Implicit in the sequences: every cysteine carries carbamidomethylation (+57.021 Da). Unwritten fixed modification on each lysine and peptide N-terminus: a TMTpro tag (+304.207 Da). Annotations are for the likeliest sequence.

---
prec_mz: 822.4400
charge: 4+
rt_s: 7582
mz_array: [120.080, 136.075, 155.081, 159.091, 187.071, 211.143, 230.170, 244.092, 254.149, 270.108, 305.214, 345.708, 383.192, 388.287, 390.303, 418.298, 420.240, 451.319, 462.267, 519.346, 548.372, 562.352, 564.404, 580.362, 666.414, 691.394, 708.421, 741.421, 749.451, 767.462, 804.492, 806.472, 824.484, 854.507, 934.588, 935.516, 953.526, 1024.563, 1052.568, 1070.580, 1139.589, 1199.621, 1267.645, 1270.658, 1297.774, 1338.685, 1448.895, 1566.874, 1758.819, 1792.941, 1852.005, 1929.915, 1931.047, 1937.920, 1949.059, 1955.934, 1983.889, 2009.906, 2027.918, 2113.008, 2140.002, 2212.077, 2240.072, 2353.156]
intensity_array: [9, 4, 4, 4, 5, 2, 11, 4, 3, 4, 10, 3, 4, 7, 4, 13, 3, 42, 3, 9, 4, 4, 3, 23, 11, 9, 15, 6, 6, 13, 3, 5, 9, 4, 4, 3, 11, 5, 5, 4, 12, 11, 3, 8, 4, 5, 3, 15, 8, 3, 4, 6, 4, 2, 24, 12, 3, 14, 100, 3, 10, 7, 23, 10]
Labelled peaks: immonium F = 120.08, PG internal = 155.08, GE internal = 187.07, DQ internal = 244.09, PGV internal = 254.15, PGD internal = 270.11, tag ion = 305.21, y3-H2O^2 = 345.71, PGDI internal = 383.19, a1 = 390.30, b1 = 418.30, y1 = 451.32, b2 = 519.35, y2-H2O = 562.35, y2 = 580.36, b3 = 666.41, y3-NH3 = 691.39, y3 = 708.42, b4-H2O = 749.45, b4 = 767.46, b5-H2O = 806.47, b5 = 824.48, y5 = 934.59, b6-H2O = 935.52, b6 = 953.53, b7 = 1024.56, b8 = 1139.59, b9 = 1267.65, b10 = 1338.69, b14 = 1758.82, y14 = 1852.01, y15-H2O = 1931.05, y15 = 1949.06, b17-H2O = 2009.91, b17 = 2027.92, a19 = 2212.08, b19 = 2240.07, b20 = 2353.16
Peptide call: ITFTGEADQAPGVEPGDIVLLLQEK with a calcium ion in place of two protons (+37.947 Da); the site is not settled
Estimated confidence: probable
Protein match: DnaJ homolog subfamily A member 2 (Dnaja2, Q9QYJ0) | Position in protein: 231-255 | Organism: Mus musculus | Neutral mass: 3285.731 Da

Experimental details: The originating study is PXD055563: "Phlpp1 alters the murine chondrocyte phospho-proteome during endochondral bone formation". Taxon: Mus musculus. Experimental condition: material: chondrocytes; extract: total protein (unenriched); fraction: 04. The peptides come from proteins digested with trypsin. Mass spectrometer: Orbitrap Fusion Lumos.